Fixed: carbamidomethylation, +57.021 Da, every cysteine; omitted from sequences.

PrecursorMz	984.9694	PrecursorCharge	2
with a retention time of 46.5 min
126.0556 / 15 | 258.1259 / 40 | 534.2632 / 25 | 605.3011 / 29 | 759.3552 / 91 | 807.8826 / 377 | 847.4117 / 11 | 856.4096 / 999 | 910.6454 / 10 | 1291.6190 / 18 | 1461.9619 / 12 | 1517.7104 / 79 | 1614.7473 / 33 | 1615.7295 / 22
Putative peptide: WAPPPEGGMEQALAGASSGR 0.90
Explained intensity: 97%
Protein match: Zinc finger protein 263 (ZNF263, O14978)
Taxon: Homo sapiens
Measured neutral mass: 1967.924 Da
Stretches of unproven order: W1-A2, P5-E6, G7-L13, G15-R20
Ion assignments:
ion	m/z
y6	534.2632
y7	605.3011
y14	1291.6190
y16	1517.7104
y16^2+	759.3552
y17	1614.7473
y17^2+	807.8826
y18^2+	856.4096
b2	258.1259
y18-H2O^2+	847.4117

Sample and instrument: Species of origin: Homo sapiens. Ions fragmented via HCD.